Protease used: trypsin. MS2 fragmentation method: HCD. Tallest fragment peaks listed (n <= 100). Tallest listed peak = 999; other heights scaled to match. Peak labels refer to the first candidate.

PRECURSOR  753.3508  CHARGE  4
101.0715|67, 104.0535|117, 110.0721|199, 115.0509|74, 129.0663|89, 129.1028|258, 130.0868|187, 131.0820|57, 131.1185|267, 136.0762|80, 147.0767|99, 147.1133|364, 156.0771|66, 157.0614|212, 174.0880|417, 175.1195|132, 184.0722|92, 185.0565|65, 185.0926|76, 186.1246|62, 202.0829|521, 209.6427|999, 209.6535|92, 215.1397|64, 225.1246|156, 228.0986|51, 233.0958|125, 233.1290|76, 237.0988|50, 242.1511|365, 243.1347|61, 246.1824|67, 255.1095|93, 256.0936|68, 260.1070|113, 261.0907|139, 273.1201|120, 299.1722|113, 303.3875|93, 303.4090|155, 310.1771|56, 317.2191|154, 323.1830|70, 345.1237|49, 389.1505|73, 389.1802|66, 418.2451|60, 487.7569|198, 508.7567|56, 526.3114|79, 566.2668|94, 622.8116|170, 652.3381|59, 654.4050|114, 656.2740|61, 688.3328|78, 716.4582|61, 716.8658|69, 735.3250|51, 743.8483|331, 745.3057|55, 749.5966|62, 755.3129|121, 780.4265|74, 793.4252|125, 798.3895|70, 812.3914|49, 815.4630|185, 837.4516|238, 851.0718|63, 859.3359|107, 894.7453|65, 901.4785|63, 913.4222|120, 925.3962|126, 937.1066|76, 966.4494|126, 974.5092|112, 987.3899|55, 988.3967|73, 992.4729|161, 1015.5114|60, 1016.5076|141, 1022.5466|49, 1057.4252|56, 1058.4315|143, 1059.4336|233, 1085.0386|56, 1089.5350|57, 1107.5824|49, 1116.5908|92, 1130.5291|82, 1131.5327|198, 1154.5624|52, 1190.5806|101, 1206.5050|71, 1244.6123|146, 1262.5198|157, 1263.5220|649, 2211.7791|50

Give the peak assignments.
101.0715 imm. Q, 104.0535 imm. M, 110.0721 imm. H, 129.1028 y1-18, 130.0868 y1-17, 136.0762 imm. Y, 147.1133 y1, 174.0880 a2, 184.0722 b2-18, 185.0565 b2-17, 202.0829 b2, 246.1824 y2, 255.1095 b3-18, 256.0936 b3-17, 260.1070 internal-AGM, 273.1201 b3, 317.2191 y3, 323.1830 internal-HGK, 389.1802 internal-PYQ, 487.7569 y9^2+, 652.3381 y12^2+, 716.8658 y13^2+, 780.4265 y7, 798.3895 y14^2+, 812.3914 y21^3+, 837.4516 y8, 913.4222 y24^3+, 937.1066 y25^3+, 974.5092 y9, 992.4729 y17^2+, 1085.0386 y19^2+, 1089.5350 y10, 1190.5806 y11

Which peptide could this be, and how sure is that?
1. NSAGMDEHGKPYQYEITDHGYGKDAVK (prob. 99%)

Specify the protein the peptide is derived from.
Uricase (Uro, P16163), residues 19 to 45 (shared; other genes: 1).

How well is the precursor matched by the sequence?
The calculated m/z comes out at 753.3464, for an error of +5.9 ppm.

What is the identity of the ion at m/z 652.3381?
m/z 652.3381 is identified as y12^2+, representing the last 12 residues (ITDHGYGKDAVK), charge 2+.

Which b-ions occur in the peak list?
b2 and b3.